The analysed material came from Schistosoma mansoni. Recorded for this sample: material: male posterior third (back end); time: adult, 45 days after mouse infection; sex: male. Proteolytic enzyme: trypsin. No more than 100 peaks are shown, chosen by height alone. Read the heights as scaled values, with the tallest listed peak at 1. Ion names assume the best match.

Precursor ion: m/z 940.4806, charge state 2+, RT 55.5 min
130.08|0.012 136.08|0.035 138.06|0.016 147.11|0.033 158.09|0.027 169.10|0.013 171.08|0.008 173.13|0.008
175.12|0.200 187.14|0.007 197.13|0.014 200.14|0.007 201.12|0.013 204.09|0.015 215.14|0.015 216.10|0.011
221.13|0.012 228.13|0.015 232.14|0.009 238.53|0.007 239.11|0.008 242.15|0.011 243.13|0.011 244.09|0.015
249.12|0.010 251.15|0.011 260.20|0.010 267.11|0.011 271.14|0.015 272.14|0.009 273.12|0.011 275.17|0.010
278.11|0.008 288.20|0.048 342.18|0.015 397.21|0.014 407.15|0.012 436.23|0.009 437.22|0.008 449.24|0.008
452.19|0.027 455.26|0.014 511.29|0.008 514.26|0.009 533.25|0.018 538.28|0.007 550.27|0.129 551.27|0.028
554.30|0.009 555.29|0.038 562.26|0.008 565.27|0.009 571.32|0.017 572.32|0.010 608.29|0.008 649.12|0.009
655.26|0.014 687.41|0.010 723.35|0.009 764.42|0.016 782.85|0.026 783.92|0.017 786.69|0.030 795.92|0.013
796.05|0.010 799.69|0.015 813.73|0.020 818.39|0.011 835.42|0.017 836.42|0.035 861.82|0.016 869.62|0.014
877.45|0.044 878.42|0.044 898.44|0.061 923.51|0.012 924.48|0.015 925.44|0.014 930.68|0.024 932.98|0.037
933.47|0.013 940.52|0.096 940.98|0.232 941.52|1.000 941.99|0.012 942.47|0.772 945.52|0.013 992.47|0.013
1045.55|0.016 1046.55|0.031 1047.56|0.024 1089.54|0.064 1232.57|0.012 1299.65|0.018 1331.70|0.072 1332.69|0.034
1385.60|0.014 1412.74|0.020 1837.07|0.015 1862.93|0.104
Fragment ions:
a_2	158.09
y_1	175.12
y_2-NH3	272.14
y_3	436.23
b_4	452.19
y_4-NH3	533.25
y_4	550.27
y_4 13C	551.27
b_5	565.27
b_7-NH3	818.39
b_7	835.42
b_9	1045.55
Candidate sequences:
1. ANEHLNRPLAVDNFNR, very likely, 90%
Elemental formula: C80H126N28O25
Calculated monoisotopic mass: 1878.9449 Da
Mass error: +0.9 ppm
Precursor neutral mass: 1878.947 Da
Order not shown by the fragments: A1-H4, N6-R7, P8-L9, A10-D12, F14-N15